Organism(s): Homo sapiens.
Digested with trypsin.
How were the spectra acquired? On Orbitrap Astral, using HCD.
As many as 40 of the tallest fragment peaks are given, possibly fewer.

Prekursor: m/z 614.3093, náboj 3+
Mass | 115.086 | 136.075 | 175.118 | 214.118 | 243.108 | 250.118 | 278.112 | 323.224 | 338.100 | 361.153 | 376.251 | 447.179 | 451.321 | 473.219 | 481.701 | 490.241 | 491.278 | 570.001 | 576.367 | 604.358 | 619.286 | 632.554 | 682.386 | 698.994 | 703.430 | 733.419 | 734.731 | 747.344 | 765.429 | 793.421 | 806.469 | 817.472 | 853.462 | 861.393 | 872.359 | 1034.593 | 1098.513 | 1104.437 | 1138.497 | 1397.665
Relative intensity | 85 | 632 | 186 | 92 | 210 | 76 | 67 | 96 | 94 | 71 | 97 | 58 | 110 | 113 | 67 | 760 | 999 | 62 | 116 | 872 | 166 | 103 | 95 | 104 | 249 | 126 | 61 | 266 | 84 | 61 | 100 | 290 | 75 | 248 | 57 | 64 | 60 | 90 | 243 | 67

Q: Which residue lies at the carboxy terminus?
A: Arginine, symbol R.

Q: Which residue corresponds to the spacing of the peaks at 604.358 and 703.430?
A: Gap of 99.072 observed, consistent with residue mass 99.068 for valine (V).

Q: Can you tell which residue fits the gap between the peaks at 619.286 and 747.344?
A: A gap of 128.058 fits glutamine (Q), residue mass 128.059.

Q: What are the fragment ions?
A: 175.118 -> y1, 490.241 -> y4, 619.286 -> y5, 747.344 -> y6, 861.393 -> y7, 1138.497 -> y9, 376.251 -> b1, 491.278 -> b2, 604.358 -> b3, 703.430 -> b4, 817.472 -> b5, 473.219 -> y4-17, 576.367 -> a3, 214.118 -> int. VN, 243.108 -> int. NQ, 250.118 -> int. NY-28, 278.112 -> int. NY, 136.075 -> imm Y

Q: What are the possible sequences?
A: (+304.21)-ADIVNYNQEPMSR
Est. probability: 0.99
Next best: none close